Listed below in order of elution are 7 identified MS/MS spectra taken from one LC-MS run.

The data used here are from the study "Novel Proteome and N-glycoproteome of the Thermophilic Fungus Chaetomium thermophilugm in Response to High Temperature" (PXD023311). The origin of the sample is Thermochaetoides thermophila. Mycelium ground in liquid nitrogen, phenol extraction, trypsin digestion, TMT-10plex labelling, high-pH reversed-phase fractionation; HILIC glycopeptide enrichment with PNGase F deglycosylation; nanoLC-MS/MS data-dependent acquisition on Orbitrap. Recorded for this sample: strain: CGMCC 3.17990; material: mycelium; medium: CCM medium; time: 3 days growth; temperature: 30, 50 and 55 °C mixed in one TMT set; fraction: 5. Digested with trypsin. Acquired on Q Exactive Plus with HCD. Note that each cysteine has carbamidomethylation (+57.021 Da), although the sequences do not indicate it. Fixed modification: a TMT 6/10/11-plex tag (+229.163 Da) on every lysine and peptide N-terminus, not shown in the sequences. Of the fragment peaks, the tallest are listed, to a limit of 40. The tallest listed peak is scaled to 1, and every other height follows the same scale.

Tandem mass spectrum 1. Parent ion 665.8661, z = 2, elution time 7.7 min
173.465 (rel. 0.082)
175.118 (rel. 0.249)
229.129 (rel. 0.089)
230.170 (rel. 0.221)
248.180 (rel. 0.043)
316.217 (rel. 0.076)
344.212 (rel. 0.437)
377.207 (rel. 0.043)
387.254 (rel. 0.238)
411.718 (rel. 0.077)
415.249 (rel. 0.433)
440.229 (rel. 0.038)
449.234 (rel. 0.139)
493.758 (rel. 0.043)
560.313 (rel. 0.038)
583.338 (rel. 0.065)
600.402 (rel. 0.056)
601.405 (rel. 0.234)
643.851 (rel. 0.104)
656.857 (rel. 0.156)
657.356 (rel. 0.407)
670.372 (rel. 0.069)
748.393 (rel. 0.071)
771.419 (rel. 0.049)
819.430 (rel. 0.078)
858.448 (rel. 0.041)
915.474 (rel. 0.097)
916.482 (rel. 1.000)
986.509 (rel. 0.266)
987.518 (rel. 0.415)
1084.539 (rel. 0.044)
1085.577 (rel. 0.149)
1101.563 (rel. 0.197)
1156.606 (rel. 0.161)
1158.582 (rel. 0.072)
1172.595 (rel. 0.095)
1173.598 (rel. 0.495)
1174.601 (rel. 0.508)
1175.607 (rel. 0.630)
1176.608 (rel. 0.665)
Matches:
1. NAPASTSGAVAR: 99%
Mass error: -2.0 ppm; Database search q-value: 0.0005; Observed mass: 1329.718 Da
Explained peaks: y1+ = 175.118 | y2-NH3+ = 229.129 | cleaved tag = 230.170 | a1+ = 316.217 | b1+ = 344.212 | a2+ = 387.254 | b2+ = 415.249 | y6+ = 560.313 | b4+ = 583.338 | parent-H2O++ = 656.857 | parent-NH3++ = 657.356 | b5+ = 670.372 | y8+ = 748.393 | b6+ = 771.419 | y9+ = 819.430 | b7+ = 858.448 | b8+ = 915.474 | y10+ = 916.482 | b9+ = 986.509 | y11+ = 987.518 | b10+ = 1085.577 | b11+ = 1156.606

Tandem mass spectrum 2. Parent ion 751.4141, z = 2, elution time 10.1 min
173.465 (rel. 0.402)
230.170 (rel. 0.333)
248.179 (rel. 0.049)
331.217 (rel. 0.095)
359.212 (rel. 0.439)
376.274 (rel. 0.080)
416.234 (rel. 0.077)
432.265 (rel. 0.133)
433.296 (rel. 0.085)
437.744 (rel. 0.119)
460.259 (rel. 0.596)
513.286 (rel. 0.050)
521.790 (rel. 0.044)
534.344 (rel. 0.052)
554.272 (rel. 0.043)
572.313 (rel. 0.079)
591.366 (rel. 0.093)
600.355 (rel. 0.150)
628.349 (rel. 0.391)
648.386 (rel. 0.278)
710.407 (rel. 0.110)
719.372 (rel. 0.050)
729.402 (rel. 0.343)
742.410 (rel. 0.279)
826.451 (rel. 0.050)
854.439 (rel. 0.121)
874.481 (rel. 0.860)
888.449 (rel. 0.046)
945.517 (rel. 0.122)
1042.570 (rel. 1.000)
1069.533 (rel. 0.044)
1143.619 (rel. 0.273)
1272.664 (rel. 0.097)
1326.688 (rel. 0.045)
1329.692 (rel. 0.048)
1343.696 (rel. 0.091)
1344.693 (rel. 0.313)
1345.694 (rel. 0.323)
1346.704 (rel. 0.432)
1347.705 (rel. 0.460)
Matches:
1. ETPAPEGGTGK: 99%
Mass error: -3.5 ppm; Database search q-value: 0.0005; Observed mass: 1500.814 Da
Explained peaks: cleaved tag = 230.170 | a1+ = 331.217 | b1+ = 359.212 | y1+ = 376.274 | a2+ = 432.265 | y2+ = 433.296 | y7++ = 437.744 | b2+ = 460.259 | y9++ = 521.790 | y3+ = 534.344 | y10++ = 572.313 | y4+ = 591.366 | a4+ = 600.355 | b4+ = 628.349 | y5+ = 648.386 | parent-H2O++ = 742.410 | a6+ = 826.451 | b6+ = 854.439 | y7+ = 874.481 | y8+ = 945.517 | y9+ = 1042.570 | b9+ = 1069.533 | y10+ = 1143.619

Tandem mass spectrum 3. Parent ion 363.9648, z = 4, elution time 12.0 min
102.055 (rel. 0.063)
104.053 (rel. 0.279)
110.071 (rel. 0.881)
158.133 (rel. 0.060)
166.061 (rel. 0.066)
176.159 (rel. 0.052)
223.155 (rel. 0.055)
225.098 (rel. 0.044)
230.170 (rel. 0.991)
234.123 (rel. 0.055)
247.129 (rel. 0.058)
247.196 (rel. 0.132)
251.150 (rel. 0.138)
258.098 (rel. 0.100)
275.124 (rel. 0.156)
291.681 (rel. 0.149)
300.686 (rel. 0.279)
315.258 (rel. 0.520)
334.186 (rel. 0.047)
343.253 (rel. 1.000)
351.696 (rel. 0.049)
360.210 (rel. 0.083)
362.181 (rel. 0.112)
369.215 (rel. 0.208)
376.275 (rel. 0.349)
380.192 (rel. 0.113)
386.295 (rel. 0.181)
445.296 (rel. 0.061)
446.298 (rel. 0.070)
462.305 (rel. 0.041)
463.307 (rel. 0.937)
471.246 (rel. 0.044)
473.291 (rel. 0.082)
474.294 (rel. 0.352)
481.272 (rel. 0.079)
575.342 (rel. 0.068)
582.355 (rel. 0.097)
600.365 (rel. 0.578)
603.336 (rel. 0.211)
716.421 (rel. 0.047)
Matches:
1. IMELHHSK: 99%
Mass error: -1.6 ppm; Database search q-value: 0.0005; Observed mass: 1451.830 Da
Explained peaks: imm(E) = 102.055 | imm(M) = 104.053 | imm(H) = 110.071 | y2-H2O++ = 223.155 | internal-HS = 225.098 | cleaved tag = 230.170 | internal-HH-CO = 247.129 | internal-LH = 251.150 | internal-HH = 275.124 | y3-H2O++ = 291.681 | y3++ = 300.686 | a1+ = 315.258 | b1+ = 343.253 | y4-H2O++ = 360.210 | internal-ELH-H2O = 362.181 | y4++ = 369.215 | y1+ = 376.275 | internal-ELH = 380.192 | y2-H2O+ = 445.296 | a2+ = 446.298 | y2+ = 463.307 | b2+ = 474.294 | y6-H2O++ = 481.272 | a3+ = 575.342 | y3-H2O+ = 582.355 | y3+ = 600.365 | b3+ = 603.336 | b4+ = 716.421

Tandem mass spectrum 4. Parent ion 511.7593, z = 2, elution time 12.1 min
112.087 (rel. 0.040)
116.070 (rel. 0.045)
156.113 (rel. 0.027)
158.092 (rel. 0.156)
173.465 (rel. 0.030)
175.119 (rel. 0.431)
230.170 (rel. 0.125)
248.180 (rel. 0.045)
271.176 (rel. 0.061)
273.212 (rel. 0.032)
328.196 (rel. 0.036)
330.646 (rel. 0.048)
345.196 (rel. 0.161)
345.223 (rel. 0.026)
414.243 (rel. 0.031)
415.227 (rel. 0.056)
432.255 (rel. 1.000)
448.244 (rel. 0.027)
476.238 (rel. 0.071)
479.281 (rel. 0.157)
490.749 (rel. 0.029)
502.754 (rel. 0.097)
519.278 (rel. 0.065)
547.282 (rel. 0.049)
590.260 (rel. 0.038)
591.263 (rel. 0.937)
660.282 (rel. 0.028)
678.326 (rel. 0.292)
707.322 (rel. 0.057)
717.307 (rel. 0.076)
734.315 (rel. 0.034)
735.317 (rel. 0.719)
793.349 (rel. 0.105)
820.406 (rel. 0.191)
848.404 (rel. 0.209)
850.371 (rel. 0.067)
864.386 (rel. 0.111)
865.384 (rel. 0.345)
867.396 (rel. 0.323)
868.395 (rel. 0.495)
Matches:
1. DMDSGLR: 99%
Mass error: -2.4 ppm; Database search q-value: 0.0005; Observed mass: 1021.504 Da
Explained peaks: imm(R-NH3) = 112.087 | y1-NH3+ = 158.092 | y1+ = 175.119 | cleaved tag = 230.170 | y2-NH3+ = 271.176 | y3-NH3+ = 328.196 | b1+ = 345.196 | y3+ = 345.223 | y4-H2O+ = 414.243 | y4-NH3+ = 415.227 | y4+ = 432.255 | a2+ = 448.244 | b2+ = 476.238 | parent-H2O++ = 502.754 | y5+ = 547.282 | b3+ = 591.263 | b4-H2O+ = 660.282 | y6+ = 678.326 | a5+ = 707.322 | b5-H2O+ = 717.307 | b5+ = 735.317 | a6+ = 820.406 | b6+ = 848.404

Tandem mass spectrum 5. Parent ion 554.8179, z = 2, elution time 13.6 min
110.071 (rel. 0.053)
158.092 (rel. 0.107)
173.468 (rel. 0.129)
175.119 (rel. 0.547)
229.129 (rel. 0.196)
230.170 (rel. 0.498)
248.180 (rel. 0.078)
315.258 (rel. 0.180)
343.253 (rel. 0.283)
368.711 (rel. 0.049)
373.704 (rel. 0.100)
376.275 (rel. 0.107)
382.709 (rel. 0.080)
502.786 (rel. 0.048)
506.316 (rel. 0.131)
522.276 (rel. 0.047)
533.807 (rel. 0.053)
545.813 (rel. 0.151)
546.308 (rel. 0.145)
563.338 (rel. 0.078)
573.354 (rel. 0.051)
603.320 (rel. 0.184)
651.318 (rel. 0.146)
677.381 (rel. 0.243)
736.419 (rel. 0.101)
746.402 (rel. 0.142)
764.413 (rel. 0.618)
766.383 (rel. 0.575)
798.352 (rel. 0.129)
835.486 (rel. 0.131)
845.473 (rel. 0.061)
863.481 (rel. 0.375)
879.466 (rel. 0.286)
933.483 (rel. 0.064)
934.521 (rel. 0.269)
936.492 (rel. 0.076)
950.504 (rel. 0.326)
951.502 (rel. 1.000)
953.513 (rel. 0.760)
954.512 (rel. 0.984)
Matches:
1. LYGNSVAR: 99%
Mass error: -2.4 ppm; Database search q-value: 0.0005; Observed mass: 1107.621 Da
Explained peaks: y1-NH3+ = 158.092 | y1+ = 175.119 | y2-NH3+ = 229.129 | cleaved tag = 230.170 | a1+ = 315.258 | b1+ = 343.253 | b2+ = 506.316 | parent-H2O++ = 545.813 | b3+ = 563.338 | y6+ = 603.320 | b4+ = 677.381 | a5+ = 736.419 | b5-H2O+ = 746.402 | b5+ = 764.413 | y7+ = 766.383 | a6+ = 835.486 | b6-H2O+ = 845.473 | b6+ = 863.481 | b7+ = 934.521

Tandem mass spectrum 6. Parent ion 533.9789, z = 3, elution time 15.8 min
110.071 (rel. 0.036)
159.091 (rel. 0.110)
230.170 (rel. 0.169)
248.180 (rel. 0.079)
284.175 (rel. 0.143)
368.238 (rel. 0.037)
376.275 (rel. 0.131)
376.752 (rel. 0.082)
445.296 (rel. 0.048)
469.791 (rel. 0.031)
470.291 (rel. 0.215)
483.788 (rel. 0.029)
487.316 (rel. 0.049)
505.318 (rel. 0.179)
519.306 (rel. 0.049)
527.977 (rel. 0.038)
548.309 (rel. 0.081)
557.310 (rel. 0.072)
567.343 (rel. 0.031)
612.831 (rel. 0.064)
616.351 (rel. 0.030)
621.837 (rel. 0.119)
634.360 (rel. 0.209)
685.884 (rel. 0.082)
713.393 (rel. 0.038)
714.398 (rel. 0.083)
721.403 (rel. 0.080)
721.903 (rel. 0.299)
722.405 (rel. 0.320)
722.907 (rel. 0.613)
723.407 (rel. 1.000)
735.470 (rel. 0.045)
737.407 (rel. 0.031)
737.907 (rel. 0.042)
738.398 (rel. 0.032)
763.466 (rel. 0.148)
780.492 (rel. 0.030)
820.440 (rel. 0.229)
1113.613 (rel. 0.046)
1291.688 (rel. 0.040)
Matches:
1. TRPPVWEEK: 99%
Mass error: -2.3 ppm; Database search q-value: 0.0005; Observed mass: 1598.915 Da
Explained peaks: imm(W) = 159.091 | cleaved tag = 230.170 | b3-NH3++ = 284.175 | y1+ = 376.275 | b2-NH3+ = 470.291 | b6++ = 483.788 | b2+ = 487.316 | y2+ = 505.318 | parent-H2O+++ = 527.977 | b7++ = 548.309 | y7++ = 557.310 | b3-NH3+ = 567.343 | b8++ = 612.831 | y3-H2O+ = 616.351 | y3+ = 634.360 | b5-NH3+ = 763.466 | b5+ = 780.492 | y4+ = 820.440 | y7+ = 1113.613

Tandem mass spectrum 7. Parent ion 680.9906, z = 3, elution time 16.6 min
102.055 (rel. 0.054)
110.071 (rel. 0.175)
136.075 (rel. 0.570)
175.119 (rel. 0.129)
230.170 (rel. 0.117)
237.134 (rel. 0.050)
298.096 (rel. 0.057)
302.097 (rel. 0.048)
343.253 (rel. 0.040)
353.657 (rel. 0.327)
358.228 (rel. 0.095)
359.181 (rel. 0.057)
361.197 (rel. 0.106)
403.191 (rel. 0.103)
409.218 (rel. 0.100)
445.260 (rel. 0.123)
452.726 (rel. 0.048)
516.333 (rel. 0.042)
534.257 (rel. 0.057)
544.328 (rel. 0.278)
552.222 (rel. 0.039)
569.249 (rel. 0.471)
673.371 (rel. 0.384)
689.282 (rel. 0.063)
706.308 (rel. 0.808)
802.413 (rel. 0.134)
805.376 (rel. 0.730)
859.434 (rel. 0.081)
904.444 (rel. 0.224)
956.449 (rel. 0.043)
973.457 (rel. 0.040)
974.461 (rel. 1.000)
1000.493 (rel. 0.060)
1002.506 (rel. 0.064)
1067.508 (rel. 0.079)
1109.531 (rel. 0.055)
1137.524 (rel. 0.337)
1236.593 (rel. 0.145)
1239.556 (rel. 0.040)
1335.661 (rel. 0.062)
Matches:
1. QSVEEGDYVVHCYAR: 99%
Mass error: -3.6 ppm; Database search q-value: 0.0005; Observed mass: 2039.950 Da
Explained peaks: imm(E) = 102.055 | imm(H) = 110.071 | imm(Y) = 136.075 | y1+ = 175.119 | cleaved tag = 230.170 | internal-VH = 237.134 | internal-HC = 298.096 | internal-EGD = 302.097 | y5++ = 353.657 | b1+ = 358.228 | y6++ = 403.191 | y3+ = 409.218 | b2+ = 445.260 | y7++ = 452.726 | a3+ = 516.333 | y8++ = 534.257 | b3+ = 544.328 | y4-NH3+ = 552.222 | y4+ = 569.249 | b4+ = 673.371 | y5-NH3+ = 689.282 | y5+ = 706.308 | b5+ = 802.413 | y6+ = 805.376 | b6+ = 859.434 | y7+ = 904.444 | b7-H2O+ = 956.449 | b7+ = 974.461 | y8+ = 1067.508 | a8+ = 1109.531 | b8+ = 1137.524 | b9+ = 1236.593 | y10+ = 1239.556 | b10+ = 1335.661